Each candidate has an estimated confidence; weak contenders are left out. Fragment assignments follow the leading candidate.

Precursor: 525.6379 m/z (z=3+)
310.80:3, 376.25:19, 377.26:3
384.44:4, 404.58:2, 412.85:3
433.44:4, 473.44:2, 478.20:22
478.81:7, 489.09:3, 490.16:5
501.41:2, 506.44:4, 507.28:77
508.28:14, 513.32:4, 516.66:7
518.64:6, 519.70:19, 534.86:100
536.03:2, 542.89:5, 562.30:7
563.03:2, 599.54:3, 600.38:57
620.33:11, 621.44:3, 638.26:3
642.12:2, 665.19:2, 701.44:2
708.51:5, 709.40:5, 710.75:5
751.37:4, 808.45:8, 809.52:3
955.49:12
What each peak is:
* 376.25 = y1
* 377.26 = y1 iso1
* 412.85 = y5++
* 478.20 = b7++
* 507.28 = y2
* 508.28 = y2 iso1
* 519.70 = precursor-H2O+++
* 534.86 = b8++
* 600.38 = b9++
* 620.33 = y3
* 621.44 = y3 iso1
* 638.26 = b4
* 751.37 = b5
* 808.45 = b6
* 809.52 = b6 iso1
* 955.49 = b7
Leading candidate: [+229.1629]-YSSAIGFLMK[+229.1629] 99%
Modifications: a TMT 6/10/11-plex tag on the N-terminus and a TMT 6/10/11-plex tag on K10
Chemical formula: C68[13C]8H121N13[15N]2O18S
Monoisotopic mass: 1573.8944 Da
Precursor error: -1.6 ppm
Share of listed intensity explained: 79%
Cleavages seen: 6 of 9
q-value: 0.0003
Precursor neutral mass: 1573.892 Da
Order taken from the database: Y1-A4

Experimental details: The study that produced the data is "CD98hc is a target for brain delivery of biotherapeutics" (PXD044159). Derived from Homo sapiens. Proteolytic enzyme: trypsin. Spectra were acquired by CID fragmentation; the instrument was Orbitrap Fusion. The fragment scans are low resolution (about ±0.5 m/z).